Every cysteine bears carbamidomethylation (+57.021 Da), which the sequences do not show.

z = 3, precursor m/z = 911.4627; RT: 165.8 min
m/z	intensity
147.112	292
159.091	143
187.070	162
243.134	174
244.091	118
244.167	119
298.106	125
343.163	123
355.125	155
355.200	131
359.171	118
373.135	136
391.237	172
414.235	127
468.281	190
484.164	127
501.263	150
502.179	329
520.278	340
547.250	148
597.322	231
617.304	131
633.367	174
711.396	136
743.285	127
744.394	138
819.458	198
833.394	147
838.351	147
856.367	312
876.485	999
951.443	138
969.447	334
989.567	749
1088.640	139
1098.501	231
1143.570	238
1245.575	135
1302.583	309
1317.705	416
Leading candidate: EGGEEPGSLIEFGLGGDVLGSVLEMIK
Match confidence: confident, 99%
Modified residues: none | Molecular formula: C120H194N28O42S | Theoretical neutral mass: 2731.3626 Da | Error: +1.3 ppm | Intensity explained: 80% | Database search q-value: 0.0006 | Termini: one end was not made by the enzyme
Peak assignments: 147.112 = y1, 187.070 = b2, 243.134 = internal IE, 244.091 = b3, 343.163 = internal LGGD, 355.125 = b4-H2O, 355.200 = internal PGSL, 373.135 = b4, 391.237 = y3, 468.281 = internal PGSLI, 484.164 = b5-H2O, 502.179 = b5, 520.278 = y4, 597.322 = internal PGSLIE, 633.367 = y5, 743.285 = b8, 819.458 = y7, 838.351 = b9-H2O, 856.367 = b9, 876.485 = y8, 951.443 = b10-H2O, 969.447 = b10, 989.567 = y9, 1088.640 = y10, 1098.501 = b11, 1245.575 = b12, 1302.583 = b13, 1317.705 = y13

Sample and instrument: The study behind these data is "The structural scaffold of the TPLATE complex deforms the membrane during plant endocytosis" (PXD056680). Biological source: Arabidopsis thaliana. Protein cleavage by trypsin.